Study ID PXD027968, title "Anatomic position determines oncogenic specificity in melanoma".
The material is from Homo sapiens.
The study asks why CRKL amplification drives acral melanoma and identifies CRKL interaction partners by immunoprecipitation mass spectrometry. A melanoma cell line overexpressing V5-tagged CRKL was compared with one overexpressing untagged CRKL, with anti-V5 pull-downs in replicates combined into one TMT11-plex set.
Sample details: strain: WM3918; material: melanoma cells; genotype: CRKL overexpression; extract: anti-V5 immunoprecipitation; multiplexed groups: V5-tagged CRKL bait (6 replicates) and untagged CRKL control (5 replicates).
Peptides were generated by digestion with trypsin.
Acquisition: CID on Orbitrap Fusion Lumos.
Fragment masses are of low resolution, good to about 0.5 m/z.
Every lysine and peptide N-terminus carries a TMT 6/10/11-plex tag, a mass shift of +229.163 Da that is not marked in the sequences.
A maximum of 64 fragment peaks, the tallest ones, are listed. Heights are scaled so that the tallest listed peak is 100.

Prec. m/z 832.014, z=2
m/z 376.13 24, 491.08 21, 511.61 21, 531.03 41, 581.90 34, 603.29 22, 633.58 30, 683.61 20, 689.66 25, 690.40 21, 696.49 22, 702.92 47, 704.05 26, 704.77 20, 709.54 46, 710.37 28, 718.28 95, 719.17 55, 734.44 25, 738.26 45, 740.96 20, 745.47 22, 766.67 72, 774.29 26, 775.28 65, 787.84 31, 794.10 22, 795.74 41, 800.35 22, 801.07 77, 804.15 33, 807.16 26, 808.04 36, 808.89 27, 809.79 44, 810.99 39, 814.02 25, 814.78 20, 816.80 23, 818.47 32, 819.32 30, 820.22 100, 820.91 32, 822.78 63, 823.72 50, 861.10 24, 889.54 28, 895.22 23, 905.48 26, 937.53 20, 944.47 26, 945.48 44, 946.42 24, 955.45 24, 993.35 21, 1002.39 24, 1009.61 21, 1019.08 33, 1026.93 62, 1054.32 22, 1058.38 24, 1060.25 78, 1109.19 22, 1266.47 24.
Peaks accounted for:
376.13  y1
531.03  y8^2
603.29  b3
690.40  a4
718.28  b4
822.78  precursor-18^2
944.47  b6
945.48  y7
946.42  y7 isotope
1058.38  b7
1060.25  y8
Rank 1: FLLDLLNATGK (0.90)
Elemental formula: C72[13C]8H133N15[15N]2O20; Share of listed intensity explained: 21%; Protein match: ATP-dependent RNA helicase DDX3X (DDX3X, O00571); Taxon: Homo sapiens; Peptide ends: one end was not made by the enzyme